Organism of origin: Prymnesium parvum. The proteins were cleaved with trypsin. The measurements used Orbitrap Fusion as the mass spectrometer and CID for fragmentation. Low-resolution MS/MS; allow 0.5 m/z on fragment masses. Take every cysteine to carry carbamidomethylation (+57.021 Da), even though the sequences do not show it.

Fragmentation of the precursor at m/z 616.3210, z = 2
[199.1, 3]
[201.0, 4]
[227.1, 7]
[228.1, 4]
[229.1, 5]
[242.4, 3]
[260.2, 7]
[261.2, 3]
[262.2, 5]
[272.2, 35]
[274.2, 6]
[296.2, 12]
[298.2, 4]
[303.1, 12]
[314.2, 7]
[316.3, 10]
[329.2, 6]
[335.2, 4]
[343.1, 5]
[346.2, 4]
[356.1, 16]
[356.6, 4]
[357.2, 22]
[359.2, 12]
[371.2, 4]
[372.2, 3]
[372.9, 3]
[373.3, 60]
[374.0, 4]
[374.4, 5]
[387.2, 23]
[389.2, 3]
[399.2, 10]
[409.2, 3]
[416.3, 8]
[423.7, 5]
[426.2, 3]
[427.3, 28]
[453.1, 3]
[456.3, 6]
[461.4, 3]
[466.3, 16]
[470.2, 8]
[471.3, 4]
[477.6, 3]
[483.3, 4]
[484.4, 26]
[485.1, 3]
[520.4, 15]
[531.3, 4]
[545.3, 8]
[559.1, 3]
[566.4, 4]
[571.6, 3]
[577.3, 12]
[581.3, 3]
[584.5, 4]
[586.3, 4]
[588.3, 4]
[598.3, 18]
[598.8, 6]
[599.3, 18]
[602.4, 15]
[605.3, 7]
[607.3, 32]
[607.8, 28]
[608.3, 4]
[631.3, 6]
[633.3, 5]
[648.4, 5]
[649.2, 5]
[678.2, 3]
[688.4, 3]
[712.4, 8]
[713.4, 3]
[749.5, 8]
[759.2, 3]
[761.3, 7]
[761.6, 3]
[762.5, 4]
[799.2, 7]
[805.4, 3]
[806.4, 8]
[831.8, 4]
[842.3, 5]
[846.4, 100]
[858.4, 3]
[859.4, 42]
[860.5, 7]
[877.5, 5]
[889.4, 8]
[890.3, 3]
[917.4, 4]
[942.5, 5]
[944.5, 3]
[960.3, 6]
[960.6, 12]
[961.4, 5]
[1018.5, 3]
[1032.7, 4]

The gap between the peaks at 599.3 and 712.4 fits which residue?
Subtraction gives 113.1, which matches the residue mass of leucine or isoleucine (L/I) (113.1).

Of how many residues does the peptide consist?
Length: 11 residues.

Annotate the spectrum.
373.3 (y3) | 859.4 (b8) | 272.2 (y2) | 607.3 (prec-H2O++) | 599.3 (b6) | 520.4 (y4) | 960.6 (b9) | 712.4 (b7) | 860.5 (b8 13C) | 961.4 (b9 13C) | 633.3 (y5) | 942.5 (b9-H2O) | 343.1 (b4) | 581.3 (b6-H2O) | 713.4 (b7 13C) | 1018.5 (y8)

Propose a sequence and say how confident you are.
AAAEQQLFTPR
ID confidence: firm

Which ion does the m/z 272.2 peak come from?
For m/z 272.2, the assignment is y2: the last 2 residues (PR), charge 1+.